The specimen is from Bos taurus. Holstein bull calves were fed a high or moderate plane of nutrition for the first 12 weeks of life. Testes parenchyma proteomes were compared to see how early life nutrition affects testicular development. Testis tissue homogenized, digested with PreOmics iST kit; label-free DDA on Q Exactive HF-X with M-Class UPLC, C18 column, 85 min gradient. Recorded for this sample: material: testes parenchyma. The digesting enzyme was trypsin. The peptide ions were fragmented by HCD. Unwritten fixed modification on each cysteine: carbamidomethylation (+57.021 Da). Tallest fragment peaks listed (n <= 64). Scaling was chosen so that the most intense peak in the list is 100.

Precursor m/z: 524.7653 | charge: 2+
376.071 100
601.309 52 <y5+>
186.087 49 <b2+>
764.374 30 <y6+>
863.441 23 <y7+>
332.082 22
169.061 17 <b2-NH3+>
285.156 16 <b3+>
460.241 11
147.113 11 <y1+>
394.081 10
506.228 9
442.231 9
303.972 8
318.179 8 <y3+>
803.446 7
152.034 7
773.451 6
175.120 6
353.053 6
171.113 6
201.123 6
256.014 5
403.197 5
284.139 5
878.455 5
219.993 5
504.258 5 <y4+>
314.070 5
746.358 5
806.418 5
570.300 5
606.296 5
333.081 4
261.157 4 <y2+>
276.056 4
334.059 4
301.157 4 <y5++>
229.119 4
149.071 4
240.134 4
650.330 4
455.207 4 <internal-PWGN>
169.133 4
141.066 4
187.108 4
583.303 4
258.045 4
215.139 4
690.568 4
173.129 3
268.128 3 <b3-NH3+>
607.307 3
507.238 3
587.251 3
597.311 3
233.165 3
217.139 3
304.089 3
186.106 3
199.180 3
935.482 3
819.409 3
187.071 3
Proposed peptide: GQVYPWGNK
Match confidence: 99%
Modifications: none
Chemical formula: C49H69N13O13
Monoisotopic mass: 1047.5138 Da
Intensity explained: 39%
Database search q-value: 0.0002
From protein: Inactive C-alpha-formylglycine-generating enzyme 2 (SUMF2, Q58CP2)
Location: 179-187
Observed mass: 1047.516 Da